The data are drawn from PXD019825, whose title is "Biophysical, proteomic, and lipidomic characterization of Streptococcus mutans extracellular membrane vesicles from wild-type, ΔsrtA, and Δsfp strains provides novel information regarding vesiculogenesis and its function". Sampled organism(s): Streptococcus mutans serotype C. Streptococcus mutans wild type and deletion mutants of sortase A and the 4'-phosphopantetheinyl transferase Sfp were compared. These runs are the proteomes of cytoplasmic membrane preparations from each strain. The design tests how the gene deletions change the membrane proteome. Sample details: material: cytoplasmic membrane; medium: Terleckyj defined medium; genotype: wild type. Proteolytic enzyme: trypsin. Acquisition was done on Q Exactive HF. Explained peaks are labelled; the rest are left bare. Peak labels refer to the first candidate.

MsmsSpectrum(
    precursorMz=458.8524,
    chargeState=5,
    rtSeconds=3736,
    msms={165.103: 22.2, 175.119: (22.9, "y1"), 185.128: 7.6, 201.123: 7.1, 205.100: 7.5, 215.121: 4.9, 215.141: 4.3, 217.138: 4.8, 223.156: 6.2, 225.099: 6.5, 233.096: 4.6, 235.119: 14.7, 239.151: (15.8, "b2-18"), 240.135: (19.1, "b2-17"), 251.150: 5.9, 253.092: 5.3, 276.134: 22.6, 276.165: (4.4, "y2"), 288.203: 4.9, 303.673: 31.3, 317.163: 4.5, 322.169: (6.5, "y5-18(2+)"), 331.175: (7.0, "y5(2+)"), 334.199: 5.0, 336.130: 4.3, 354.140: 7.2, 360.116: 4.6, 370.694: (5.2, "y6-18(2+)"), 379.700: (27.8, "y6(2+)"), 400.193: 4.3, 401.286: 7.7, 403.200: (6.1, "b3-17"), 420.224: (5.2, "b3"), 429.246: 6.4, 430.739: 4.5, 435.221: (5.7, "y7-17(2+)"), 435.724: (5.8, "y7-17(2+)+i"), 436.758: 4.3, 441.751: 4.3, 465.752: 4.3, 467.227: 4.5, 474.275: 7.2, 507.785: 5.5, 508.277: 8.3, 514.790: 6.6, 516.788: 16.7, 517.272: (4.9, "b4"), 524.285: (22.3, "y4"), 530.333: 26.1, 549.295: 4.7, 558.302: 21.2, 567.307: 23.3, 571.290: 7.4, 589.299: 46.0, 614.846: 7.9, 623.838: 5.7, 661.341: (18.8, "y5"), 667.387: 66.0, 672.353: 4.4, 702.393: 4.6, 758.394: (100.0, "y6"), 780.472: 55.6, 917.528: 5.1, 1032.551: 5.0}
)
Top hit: QKYPSKEIVAIFQPHTFTR
Confidence: probable, 90%
PTMs: none; Molecular formula: C107H164N28O28; Intensity explained: 33%; Backbone bonds with an ion: 7 of 18; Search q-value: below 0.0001; From protein: UDP-N-acetylmuramate--L-alanine ligase (murC, Q8DSP4); Observed mass: 2289.226 Da
Looks chimeric with: KTMLDLTNHIHELLR [z=4] - 288.203 -> y2 | 401.286 -> y3 | 474.275 -> b4 | 589.299 -> b5 | 667.387 -> y5 | 780.472 -> y6 | 917.528 -> y7